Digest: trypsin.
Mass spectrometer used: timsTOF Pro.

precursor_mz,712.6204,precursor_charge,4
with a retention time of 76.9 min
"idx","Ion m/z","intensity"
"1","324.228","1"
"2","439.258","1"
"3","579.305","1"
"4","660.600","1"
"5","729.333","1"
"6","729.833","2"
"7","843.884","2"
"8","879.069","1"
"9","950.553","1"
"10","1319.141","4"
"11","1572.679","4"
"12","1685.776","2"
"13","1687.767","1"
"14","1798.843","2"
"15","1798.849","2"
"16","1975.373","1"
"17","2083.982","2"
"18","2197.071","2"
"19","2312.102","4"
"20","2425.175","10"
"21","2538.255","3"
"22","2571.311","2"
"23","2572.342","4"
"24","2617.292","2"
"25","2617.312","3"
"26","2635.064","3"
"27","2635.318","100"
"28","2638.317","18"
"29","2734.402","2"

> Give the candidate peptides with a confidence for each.
- LVPLLDIGDIIIDGGNSEYRDTM[+15.9949]RR - 0.99

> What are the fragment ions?
y4 = 579.305, y12(2+) = 729.333, y13 = 1572.679, y14 = 1685.776, y15 = 1798.849, y18 = 2083.982, y19 = 2197.071, y20 = 2312.102, y21 = 2425.175, y22 = 2538.255, y23 = 2635.318, y24 = 2734.402, y23-CH4SO = 2571.311, y23-H2O = 2617.312, int PLL = 324.228, int PLLD = 439.258, y12(2+) isotope = 729.833

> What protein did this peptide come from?
6-phosphogluconate dehydrogenase, decarboxylating (PGD, A0A3S5ZPM3), residues 164 to 188.

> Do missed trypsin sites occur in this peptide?
Missed cleavages: 2; C-terminal to R20 and R24.